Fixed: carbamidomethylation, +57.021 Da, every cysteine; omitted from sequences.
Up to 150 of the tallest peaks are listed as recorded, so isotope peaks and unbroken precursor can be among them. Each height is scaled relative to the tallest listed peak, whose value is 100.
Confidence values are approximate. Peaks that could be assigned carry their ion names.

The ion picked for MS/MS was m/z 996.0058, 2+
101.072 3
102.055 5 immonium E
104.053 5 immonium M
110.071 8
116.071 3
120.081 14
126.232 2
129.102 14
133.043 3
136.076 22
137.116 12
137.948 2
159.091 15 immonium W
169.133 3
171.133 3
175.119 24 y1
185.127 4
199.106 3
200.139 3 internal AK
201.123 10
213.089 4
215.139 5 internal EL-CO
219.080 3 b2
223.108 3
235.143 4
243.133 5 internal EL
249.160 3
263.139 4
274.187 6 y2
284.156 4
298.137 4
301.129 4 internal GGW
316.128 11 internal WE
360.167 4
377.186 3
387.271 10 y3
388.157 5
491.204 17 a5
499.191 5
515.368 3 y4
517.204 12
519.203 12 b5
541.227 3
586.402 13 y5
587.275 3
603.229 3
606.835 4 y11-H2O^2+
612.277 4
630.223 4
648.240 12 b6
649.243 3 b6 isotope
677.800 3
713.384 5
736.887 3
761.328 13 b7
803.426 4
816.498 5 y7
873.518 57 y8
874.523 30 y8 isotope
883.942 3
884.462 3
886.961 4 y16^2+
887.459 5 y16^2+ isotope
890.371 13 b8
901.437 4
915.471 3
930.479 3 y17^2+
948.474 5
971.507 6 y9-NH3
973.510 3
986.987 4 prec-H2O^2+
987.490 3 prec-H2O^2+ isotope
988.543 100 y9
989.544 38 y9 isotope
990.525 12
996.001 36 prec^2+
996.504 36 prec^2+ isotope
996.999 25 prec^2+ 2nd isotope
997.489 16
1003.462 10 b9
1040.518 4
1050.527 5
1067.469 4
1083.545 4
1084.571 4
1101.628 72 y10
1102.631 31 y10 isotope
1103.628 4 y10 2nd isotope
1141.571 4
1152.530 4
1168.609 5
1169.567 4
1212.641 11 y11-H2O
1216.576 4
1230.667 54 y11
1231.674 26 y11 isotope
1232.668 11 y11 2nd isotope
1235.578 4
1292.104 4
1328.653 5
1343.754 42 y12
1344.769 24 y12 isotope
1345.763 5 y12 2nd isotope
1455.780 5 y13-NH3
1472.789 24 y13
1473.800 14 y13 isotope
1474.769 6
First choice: MSGGWELELN(+0.98)GTEAKLVR, 0.99
Modifications: deamidation on N10
Chemical formula: C86H139N23O29S
Theoretical neutral mass: 1989.9830 Da
Share of listed intensity explained: 74%
Taxon: Homo sapiens
Measured neutral mass: 1989.997 Da

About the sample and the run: Species sampled: Homo sapiens. The sample: material: FFPE prostate tissue; extract: whole cell protein extract; method: super-SILAC spike-in, SAX fractionation, Q Exactive. Digest: trypsin. Method used for fragmentation: HCD.